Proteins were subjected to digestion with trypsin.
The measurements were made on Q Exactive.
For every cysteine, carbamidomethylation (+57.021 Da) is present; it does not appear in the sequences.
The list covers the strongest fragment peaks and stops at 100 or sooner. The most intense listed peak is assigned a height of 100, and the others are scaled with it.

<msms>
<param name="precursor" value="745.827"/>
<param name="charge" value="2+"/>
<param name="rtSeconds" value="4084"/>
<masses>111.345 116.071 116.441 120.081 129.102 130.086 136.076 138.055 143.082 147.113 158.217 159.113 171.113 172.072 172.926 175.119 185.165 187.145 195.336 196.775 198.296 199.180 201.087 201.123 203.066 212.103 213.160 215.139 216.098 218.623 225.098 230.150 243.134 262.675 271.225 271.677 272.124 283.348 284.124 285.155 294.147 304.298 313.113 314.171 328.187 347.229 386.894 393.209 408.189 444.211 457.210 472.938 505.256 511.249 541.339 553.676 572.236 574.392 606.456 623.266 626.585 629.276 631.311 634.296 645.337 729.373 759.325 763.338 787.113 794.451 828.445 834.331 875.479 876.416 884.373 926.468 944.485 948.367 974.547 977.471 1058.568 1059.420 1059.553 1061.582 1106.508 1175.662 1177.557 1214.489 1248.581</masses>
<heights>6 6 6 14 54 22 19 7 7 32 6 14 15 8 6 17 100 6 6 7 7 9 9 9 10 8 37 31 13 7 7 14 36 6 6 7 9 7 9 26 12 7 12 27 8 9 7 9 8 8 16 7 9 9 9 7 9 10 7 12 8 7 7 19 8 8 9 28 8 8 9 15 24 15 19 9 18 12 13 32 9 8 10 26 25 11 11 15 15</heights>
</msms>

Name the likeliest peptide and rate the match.
LVDSQNFDDYM(+15.99)K, high

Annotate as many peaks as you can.
185.165 -> a2; 129.102 -> y1-H2O; 213.160 -> b2; 147.113 -> y1; 130.086 -> y1-NH3; 884.373 -> y7-CH4SO; 136.076 -> imm Y; 457.210 -> y3; 834.331 -> y6; 1214.489 -> y10-CH4SO; 120.081 -> imm F; 230.150 -> y2-CH4SO; 623.266 -> y5-CH4SO; 294.147 -> y2; 948.367 -> y7; 393.209 -> y3-CH4SO; 572.236 -> y4; 328.187 -> b3
Probably mixed in: IGNMTKPTTIISVEGDKVTVK, 3+, precursor 744.41. Ions: 171.113 -> b2; 285.155 -> b3; 347.229 -> y3; 574.392 -> y5; 645.337 -> b6; 875.479 -> y8; 944.485 -> b9; 974.547 -> y9; 1061.582 -> y10